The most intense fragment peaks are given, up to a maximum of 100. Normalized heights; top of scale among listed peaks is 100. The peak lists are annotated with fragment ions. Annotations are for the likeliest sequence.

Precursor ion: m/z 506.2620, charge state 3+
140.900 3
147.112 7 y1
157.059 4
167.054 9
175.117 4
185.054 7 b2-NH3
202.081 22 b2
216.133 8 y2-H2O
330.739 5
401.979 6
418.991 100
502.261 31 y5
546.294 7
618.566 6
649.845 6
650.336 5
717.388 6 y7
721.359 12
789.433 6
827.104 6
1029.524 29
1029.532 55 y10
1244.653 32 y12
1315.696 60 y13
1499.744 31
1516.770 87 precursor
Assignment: SNASKPNTSKPNGSK [probable, 90%]
Modified residues: none
Chemical formula: C61H105N21O24
Monoisotopic mass: 1515.7641 Da
Explained intensity: 57%
Bond coverage: 6 of 14
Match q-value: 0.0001
Protein match: Zinc finger protein 280D (ZNF280D, Q6N043)
Location: 570-584
Taxon: Homo sapiens
Measured neutral mass: 1515.764 Da

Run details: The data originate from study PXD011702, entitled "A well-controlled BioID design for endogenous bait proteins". Organism of origin: Homo sapiens. Sample conditions: strain: HCT116; material: cells; treatment: doxorubicin and biotin; dose: doxorubicin 1 µM; biotin 50 µM; time: 24 h; medium: McCoy's 5A with dialyzed FBS; extract: streptavidin enrichment of biotinylated proteins. The protein sample was treated with trypsin for digestion. Source instrument: Q Exactive. The peak lists were processed by MaxQuant, which moves fragments of known charge to their 1+ m/z.